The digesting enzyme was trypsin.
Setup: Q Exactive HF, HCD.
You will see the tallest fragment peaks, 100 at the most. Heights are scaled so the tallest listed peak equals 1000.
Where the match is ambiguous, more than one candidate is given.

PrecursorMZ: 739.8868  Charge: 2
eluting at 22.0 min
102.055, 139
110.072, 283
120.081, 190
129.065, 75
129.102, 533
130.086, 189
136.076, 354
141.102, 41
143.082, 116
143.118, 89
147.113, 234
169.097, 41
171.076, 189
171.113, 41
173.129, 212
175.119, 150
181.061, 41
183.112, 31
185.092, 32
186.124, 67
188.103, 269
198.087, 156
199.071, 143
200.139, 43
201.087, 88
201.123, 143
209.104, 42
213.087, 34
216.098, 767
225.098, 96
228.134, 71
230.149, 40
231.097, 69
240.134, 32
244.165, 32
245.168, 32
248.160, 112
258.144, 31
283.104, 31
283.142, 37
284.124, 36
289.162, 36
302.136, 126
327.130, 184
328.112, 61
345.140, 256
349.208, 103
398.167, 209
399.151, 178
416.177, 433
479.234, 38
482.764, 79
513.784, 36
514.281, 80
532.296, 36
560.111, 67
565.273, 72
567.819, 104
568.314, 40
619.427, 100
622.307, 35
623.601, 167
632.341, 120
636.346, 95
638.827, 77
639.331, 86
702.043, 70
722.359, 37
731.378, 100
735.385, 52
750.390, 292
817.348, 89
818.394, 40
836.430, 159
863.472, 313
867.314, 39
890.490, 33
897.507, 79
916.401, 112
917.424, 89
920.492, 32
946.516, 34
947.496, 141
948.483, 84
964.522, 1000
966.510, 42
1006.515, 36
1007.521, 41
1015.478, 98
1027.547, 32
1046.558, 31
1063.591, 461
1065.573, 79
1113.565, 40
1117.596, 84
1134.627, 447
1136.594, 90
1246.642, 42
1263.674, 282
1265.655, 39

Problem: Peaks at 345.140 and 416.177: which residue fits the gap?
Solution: The observed gap, 71.037, agrees with the residue mass of alanine (A), 71.037.

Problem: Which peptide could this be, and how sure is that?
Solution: {"NTEAVTLNFRGEK": "99%"}

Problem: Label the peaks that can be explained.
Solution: 147.113 [y1], 636.346 [y5], 750.390 [y6], 863.472 [y7], 964.522 [y8], 482.764 [y8++], 1063.591 [y9], 532.296 [y9++], 1134.627 [y10], 567.819 [y10++], 1263.674 [y11], 632.341 [y11++], 216.098 [b2], 345.140 [b3], 416.177 [b4], 129.102 [y1-H2O], 130.086 [y1-NH3], 258.144 [y2-H2O], 946.516 [y8-H2O], 947.496 [y8-NH3], 1046.558 [y9-NH3], 1117.596 [y10-NH3], 1246.642 [y11-NH3], 198.087 [b2-H2O], 199.071 [b2-NH3], 327.130 [b3-H2O], 328.112 [b3-NH3], 398.167 [b4-H2O], 399.151 [b4-NH3], 188.103 [a2], 143.118 [int AV-CO], 171.113 [int AV], 173.129 [int VT-CO], 183.112 [int VT-H2O], 200.139 [int LN-CO], 201.087 [int EA], 201.123 [int VT], 213.087 [int TE-H2O], 228.134 [int LN], 231.097 [int TE], 284.124 [int TEA-H2O], 302.136 [int TEA], 102.055 [imm(E)], 120.081 [imm(F)]

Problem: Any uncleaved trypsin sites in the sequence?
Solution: 1 found, after R10.

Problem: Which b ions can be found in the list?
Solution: b2, b3 and b4.

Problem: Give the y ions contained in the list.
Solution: y1, y5, y6, y7, y8, y9, y10 and y11.